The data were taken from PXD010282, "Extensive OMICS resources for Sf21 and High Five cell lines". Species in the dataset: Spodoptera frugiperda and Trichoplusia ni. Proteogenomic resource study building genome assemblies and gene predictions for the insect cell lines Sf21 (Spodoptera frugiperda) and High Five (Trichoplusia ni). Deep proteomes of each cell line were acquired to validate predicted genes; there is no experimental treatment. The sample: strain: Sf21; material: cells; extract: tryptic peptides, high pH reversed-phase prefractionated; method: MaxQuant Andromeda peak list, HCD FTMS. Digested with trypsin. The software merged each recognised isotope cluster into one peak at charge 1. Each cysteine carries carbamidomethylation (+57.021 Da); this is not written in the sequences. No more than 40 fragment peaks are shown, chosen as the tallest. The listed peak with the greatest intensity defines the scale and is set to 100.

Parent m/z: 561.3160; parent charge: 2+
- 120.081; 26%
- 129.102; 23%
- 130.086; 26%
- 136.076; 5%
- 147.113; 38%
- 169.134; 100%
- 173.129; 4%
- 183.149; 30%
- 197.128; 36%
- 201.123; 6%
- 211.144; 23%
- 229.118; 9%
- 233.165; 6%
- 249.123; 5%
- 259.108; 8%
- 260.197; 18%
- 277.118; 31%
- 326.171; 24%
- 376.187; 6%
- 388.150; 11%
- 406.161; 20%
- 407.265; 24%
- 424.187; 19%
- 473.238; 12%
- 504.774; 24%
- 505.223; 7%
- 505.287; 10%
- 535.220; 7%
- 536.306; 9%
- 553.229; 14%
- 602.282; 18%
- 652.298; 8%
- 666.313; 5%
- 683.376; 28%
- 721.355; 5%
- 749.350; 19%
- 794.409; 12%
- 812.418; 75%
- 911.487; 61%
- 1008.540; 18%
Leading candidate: LPVEFEFIK
Confidence: almost certain, 99%
Other contenders: -
Chemical formula: C56H84N10O14; Theoretical neutral mass: 1120.6168 Da; Precursor error: +0.5 ppm; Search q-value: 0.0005; Measured neutral mass: 1120.617 Da; Order not fixed by the main ion series: none
Matched peaks:
int. PV-CO	169.13
y6+	812.42
y7+	911.49
y1+	147.11
int. PV	197.13
int. EF	277.12
a2+	183.15
y5+	683.38
immonium F	120.08
y1-NH3+	130.09
y8++	504.77
y3+	407.27
int. PVE	326.17
b2+	211.14
y1-H2O+	129.10
int. EFE	406.16
int. PVEFEF	749.35
int. FEF	424.19
int. PVEFE	602.28
y2+	260.20
y8+	1008.54
int. EFEF	553.23
y6-H2O+	794.41
int. PVEF	473.24
int. EFE-H2O	388.15
int. VE	229.12
y4+	536.31
int. EF-H2O	259.11
int. VEF	376.19
int. VE-CO	201.12
int. EF-CO	249.12